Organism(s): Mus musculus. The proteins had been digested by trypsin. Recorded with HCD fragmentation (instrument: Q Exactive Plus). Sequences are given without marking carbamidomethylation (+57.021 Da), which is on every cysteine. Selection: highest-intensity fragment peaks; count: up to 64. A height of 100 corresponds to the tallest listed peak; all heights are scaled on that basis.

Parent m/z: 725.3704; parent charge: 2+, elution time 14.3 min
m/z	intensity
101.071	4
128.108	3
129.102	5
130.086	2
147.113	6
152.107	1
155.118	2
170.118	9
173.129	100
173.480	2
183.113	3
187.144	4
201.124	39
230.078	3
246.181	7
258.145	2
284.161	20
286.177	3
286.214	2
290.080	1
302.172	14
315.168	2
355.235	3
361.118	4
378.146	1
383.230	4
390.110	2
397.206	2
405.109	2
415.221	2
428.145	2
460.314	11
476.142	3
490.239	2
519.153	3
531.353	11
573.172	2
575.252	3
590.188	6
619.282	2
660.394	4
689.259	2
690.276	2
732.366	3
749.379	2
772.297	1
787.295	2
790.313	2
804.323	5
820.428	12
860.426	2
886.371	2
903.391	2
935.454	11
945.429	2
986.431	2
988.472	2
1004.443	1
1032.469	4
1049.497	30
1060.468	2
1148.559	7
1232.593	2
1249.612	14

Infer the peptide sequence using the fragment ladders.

With m/z 725.3704 and charge 2+, the precursor has a neutral mass of 1448.726 Da.

Take water plus a proton (19.018) as the start and read the y series from the C-terminus:
y1 147.113: +128.095 = K
y2 246.181: +99.068 = V
y? 460.314: +214.133 = maybe L/I + T; order not shown
y? 531.353: +71.039 = A
y? 660.394: +129.041 = E
y? 820.428: +160.034 = C(+57.02)
y? 935.454: +115.026 = D
y? 1049.497: +114.043 = N
y? 1148.559: +99.062 = V
y? 1249.612: +101.053 = T
Step from the final y ion to the whole peptide (MH+): 200.12 = maybe L/I + S, or T + V; order not shown

From a start of one proton (1.007), the b ions read from the N-terminal end:
b2 201.124: +200.117 = maybe L/I + S, or T + V; order not shown
b3 302.172: +101.048 = T

Reading, N- to C-terminus: [200.117 Da]TVNDCEA[214.133 Da]VK (unresolved stretches are given as masses).

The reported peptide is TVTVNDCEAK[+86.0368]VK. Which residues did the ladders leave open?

The gap of 200.117 is TV, calculated 200.116.
The gap of 214.133 is K[+86.0368], calculated 214.132.
Its calculated mass is 1448.718 Da, and the precursor gives 1448.726.

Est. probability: 90%
Marked peaks:
- a2, 173.129
- b2, 201.124
- y8, 1049.497
- b3-H2O, 284.161
- b3, 302.172
- y10, 1249.612
- y6, 820.428
- y7, 935.454
- y3, 460.314
- y4, 531.353
- y9, 1148.559
- y2, 246.181
- y1, 147.113
- y1-H2O, 129.102
- y5, 660.394
- y8-NH3, 1032.469
- int. CEA, 361.118
- b4-H2O, 383.230
- int. NDCE, 519.153
- int. AK[+86.0368], 286.177
- int. DCEA, 476.142
- b2-H2O, 183.113
- int. CEAK[+86.0368], 575.252
- int. ND, 230.078
- int. EAK[+86.0368], 415.221
- int. TVN, 315.168
- y1-NH3, 130.086
- int. NDC, 390.110
- int. DCE, 405.109
- int. EAK[+86.0368]-H2O, 397.206
- y10-NH3, 1232.593
- int. CE, 290.080